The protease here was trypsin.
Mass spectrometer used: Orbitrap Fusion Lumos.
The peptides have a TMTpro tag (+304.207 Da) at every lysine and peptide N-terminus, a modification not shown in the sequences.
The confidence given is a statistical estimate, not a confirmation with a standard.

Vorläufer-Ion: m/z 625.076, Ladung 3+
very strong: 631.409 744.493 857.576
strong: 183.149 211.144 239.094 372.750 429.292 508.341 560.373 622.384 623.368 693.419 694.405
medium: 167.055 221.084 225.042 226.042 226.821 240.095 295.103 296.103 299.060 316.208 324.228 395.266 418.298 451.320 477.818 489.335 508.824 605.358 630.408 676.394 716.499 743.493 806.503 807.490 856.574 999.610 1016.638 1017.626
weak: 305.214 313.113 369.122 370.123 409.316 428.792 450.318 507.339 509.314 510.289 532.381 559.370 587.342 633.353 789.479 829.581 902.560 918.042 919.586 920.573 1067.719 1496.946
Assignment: LAAALLPLLANGK (prob. 99%)
Explained intensity: 67%
Neutral mass: 1872.206 Da
Ion assignments: 451.320 = y1+, 508.341 = y2+, 622.384 = y3+, 693.419 = y4+, 806.503 = y5+, 919.586 = y6+, 1016.638 = y7+, 508.824 = y7++, 418.298 = b1+, 489.335 = b2+, 560.373 = b3+, 631.409 = b4+, 744.493 = b5+, 857.576 = b6+, 1067.719 = b8+, 605.358 = y3-NH3+, 676.394 = y4-NH3+, 789.479 = y5-NH3+, 902.560 = y6-NH3+, 999.610 = y7-NH3+, 532.381 = a3+, 716.499 = a5+, 829.581 = a6+, 183.149 = int LP-CO, 211.144 = int LP, 324.228 = int LLP, 395.266 = int ALLP, 305.214 = cleaved tag